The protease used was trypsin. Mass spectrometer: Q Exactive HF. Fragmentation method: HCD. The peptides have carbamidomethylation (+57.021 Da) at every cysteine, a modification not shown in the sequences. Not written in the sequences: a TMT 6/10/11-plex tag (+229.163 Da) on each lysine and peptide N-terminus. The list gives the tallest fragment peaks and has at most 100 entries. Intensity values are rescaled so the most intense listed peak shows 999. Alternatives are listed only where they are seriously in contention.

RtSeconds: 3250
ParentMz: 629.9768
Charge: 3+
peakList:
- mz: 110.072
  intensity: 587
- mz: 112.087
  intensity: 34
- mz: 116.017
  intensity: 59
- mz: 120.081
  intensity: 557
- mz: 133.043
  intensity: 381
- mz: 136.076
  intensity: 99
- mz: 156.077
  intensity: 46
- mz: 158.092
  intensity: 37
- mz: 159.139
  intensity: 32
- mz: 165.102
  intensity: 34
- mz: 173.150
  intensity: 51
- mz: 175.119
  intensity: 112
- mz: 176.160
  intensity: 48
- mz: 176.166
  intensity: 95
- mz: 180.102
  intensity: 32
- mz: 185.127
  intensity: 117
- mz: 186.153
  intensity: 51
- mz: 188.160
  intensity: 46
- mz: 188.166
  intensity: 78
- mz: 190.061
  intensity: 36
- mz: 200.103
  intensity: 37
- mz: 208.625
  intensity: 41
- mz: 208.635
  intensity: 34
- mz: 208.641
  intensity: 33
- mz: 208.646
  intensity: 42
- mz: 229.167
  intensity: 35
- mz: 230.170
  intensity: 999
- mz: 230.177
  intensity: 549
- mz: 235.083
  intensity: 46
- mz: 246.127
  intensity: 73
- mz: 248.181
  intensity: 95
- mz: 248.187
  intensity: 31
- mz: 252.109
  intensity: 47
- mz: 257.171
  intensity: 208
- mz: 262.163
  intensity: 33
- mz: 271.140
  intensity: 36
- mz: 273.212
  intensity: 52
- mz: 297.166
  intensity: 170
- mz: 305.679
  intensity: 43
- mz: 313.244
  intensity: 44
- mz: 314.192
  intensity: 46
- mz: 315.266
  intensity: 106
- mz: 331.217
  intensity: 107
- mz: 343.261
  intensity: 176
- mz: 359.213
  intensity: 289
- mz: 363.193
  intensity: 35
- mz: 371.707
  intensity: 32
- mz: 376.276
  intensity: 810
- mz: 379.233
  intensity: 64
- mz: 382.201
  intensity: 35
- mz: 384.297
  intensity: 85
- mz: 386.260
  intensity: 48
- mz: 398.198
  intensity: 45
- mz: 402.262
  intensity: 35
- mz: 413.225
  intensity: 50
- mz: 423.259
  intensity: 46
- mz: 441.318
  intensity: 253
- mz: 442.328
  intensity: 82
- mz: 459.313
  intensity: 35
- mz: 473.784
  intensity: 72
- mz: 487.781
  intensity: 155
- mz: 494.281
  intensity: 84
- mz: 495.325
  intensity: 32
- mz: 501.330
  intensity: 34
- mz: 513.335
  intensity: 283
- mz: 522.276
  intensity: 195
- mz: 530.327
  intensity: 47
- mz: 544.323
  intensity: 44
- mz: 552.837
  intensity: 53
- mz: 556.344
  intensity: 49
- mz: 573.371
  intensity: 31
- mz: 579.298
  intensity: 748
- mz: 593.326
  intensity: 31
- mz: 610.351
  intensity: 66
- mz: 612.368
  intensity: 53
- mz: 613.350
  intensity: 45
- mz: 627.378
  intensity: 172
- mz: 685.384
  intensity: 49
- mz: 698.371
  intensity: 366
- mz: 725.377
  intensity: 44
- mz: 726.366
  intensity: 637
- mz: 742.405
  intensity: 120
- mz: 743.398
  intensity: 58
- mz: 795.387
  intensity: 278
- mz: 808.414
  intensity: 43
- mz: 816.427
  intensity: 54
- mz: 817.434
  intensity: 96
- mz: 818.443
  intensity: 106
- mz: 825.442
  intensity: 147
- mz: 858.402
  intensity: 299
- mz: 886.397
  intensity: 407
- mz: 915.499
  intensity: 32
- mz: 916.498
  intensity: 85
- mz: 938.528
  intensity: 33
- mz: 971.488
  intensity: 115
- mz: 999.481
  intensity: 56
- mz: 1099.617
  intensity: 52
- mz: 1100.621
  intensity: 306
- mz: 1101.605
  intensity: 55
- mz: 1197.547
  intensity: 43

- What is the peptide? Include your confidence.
  EYGFCIM[Oxidation]DNHK (99%)

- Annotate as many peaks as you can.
  110.072 -> imm. H | 120.081 -> imm. F | 133.043 -> imm. C(cam) | 136.076 -> imm. Y | 230.170 -> cleaved tag | 252.109 -> internal-NH | 257.171 -> y2++ | 305.679 -> y3-NH3++ | 314.192 -> y3++ | 331.217 -> a1+ | 359.213 -> b1+ | 363.193 -> y4-NH3++ | 371.707 -> y4++ | 376.276 -> y1+ | 494.281 -> a2+ | 495.325 -> y2-H2O+ | 513.335 -> y2+ | 522.276 -> b2+ | 579.298 -> b3+ | 610.351 -> y3-NH3+ | 627.378 -> y3+ | 698.371 -> a4+ | 725.377 -> y4-NH3+ | 726.366 -> b4+ | 742.405 -> y4+ | 825.442 -> y5-CH4SO+ | 858.402 -> a5+ | 886.397 -> b5+ | 938.528 -> y6-CH4SO+ | 971.488 -> a6+ | 999.481 -> b6+ | 1197.547 -> b8-CH4SO+

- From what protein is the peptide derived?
  DNA topoisomerase 1 (TOP1, P11387), residues 337 to 347.

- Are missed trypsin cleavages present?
  It has none.

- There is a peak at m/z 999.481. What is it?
  The signal at m/z 999.481 is annotated b6+: the first 6 residues (EYGFCI), charge 1+.